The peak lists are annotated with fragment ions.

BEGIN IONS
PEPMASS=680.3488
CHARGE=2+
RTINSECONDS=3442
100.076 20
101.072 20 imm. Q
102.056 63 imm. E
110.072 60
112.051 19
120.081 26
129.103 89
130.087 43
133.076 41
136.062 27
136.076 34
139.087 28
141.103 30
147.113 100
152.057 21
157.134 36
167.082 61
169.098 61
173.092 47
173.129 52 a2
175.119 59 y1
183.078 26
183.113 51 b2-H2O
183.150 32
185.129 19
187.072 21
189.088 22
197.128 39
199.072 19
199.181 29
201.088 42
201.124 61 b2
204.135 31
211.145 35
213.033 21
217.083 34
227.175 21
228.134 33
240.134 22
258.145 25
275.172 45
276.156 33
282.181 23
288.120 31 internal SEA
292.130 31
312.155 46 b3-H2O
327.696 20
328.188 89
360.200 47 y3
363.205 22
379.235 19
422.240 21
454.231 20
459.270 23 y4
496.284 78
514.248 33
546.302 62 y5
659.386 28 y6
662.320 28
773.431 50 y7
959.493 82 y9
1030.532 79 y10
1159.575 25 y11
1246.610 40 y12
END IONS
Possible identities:
1. ISEAGENLSVGQR, 0.99
Modifications: none; Monoisotopic mass: 1358.6790 Da; Precursor error: +3.0 ppm; Matched intensity: 33%; Protein match: Multidrug resistance protein mrp-7 (mrp-7, Q9U2G5); Location: 1412-1424; Species: Caenorhabditis elegans; Order not shown by the fragments: G5-E6, G11-Q12

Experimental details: The study's record names Caenorhabditis elegans and Homo sapiens. The protease used was trypsin. Measured on Q Exactive HF (HCD).